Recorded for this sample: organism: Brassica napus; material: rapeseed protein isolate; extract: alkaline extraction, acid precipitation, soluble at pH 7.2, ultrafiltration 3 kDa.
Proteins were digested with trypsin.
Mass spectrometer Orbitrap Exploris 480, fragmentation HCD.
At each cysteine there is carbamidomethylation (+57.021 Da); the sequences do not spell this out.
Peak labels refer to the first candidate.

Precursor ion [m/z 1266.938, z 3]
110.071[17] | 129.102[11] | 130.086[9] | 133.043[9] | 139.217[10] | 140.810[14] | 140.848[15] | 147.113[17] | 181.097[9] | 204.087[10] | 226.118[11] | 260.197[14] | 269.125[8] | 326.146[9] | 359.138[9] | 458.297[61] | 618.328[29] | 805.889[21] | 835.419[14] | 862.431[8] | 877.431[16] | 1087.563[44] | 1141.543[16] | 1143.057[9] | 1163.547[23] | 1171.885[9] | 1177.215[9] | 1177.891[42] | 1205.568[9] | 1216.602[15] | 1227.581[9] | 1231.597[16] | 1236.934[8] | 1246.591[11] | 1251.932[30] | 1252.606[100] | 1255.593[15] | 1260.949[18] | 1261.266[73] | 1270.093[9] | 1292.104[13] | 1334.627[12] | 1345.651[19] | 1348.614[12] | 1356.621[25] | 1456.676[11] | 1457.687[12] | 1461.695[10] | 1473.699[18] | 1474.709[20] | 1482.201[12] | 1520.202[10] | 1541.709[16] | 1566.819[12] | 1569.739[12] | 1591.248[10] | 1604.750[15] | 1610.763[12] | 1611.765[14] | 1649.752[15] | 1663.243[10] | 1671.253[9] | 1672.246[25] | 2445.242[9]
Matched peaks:
- y1, 147.113
- y2, 260.197
- y4, 458.297
- y5, 618.328
- y7, 877.431
- y9, 1087.563
- y10, 1216.602
- y11, 1345.651
- y12, 1473.699
- y13, 1610.763
- y13²⁺, 805.889
- y14²⁺, 862.431
- y24²⁺, 1482.201
- b2, 226.118
- b19²⁺, 1163.547
- b20²⁺, 1227.581
- b21²⁺, 1292.104
- b22²⁺, 1356.621
- b24²⁺, 1461.695
- b25²⁺, 1541.709
- b26²⁺, 1591.248
- b27²⁺, 1671.253
- y1-H2O, 129.102
- y1-NH3, 130.086
- y12-NH3, 1456.676
- precursor-H2O³⁺, 1260.949
- precursor-NH3³⁺, 1261.266
- internal CPT, 359.138
- immonium H, 110.071
- immonium C(cam), 133.043
- y12-NH3+i, 1457.687
- y12+i, 1474.709
- y13+i, 1611.765
Call: PQSPQQR[+14.0157]PPLLQQCCNELHQEEPLCVCPTLK
P(correct): 35%